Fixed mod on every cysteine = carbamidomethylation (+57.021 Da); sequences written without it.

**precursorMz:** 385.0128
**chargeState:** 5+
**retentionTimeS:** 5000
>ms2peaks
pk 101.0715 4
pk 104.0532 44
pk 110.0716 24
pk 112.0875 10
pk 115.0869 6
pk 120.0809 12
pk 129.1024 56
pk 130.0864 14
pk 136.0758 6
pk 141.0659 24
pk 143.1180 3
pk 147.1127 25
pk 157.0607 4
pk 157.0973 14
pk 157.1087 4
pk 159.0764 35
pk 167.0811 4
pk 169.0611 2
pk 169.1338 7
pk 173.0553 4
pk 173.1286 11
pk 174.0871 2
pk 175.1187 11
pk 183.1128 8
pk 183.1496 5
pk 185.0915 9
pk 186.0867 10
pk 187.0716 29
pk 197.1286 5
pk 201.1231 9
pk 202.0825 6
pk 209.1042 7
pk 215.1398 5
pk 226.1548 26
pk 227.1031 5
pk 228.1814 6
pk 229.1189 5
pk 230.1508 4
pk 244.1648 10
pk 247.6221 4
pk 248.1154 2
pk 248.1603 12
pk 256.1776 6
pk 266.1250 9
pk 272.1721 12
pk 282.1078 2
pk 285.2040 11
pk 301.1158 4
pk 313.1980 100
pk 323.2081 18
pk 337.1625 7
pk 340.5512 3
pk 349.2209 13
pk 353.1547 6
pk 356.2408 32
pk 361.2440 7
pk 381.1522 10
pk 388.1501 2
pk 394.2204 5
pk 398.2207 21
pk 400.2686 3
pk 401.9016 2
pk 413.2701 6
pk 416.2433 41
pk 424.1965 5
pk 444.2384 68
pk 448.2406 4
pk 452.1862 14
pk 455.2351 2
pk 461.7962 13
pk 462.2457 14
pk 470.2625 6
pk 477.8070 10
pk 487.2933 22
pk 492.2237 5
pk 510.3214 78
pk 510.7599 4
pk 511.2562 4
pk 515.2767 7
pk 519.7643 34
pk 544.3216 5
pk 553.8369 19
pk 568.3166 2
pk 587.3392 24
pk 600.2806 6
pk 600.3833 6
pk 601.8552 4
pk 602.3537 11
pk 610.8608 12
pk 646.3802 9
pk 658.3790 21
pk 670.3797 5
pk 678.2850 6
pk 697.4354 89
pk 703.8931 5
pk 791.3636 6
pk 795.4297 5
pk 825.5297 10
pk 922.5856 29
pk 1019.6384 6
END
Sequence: RVGMADANSPPKPLSKPR
Est. probability: 0.99
Molecular formula: C82H141N27O24S
Mass error: -4.5 ppm
Cleavages seen: 16 of 17
Protein match: DNA (cytosine-5)-methyltransferase 1 (DNMT1, P26358)
Position in protein: 119-136
Neutral mass: 1920.028 Da
Stretches of unproven order: R1-V2
Ion assignments: 313.20 = b3, 697.44 = y6, 510.32 = y9++, 444.24 = b4, 129.10 = internal VG-CO, 104.05 = M immonium, 416.24 = a4, 159.08 = internal AD-CO, 187.07 = internal AD, 922.59 = y8, 226.15 = internal PK, 487.29 = y4, 553.84 = y10++, 323.21 = internal PPK, 157.10 = internal VG, 349.22 = y6++, 461.80 = y8++, 272.17 = y2, 120.08 = b2-NH3++, 610.86 = y11++, 173.13 = internal LS-CO, 175.12 = y1, 285.20 = a3, 602.35 = y11-NH3++, 825.53 = y7, 186.09 = internal AN, 112.09 = R-NH3 immonium, 185.09 = internal SP, 201.12 = internal LS, 646.38 = y12++, 183.11 = internal LS-H2O, 515.28 = b5, 256.18 = b2, 202.08 = internal NS, 1019.64 = y9, 413.27 = y7++, 600.38 = y5, 228.18 = a2, 703.89 = y13++, 601.86 = y11-H2O++, 301.12 = internal DAN, 167.08 = internal SP-H2O, 157.11 = y1-H2O, 400.27 = y3, 340.55 = y9+++, 388.15 = internal DANS, 174.09 = internal NS-CO

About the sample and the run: The biological source of the sample is Homo sapiens. Experimental condition: material: cell line; strain: PEO1. Digestion protease: trypsin. Ion dissociation was performed by HCD.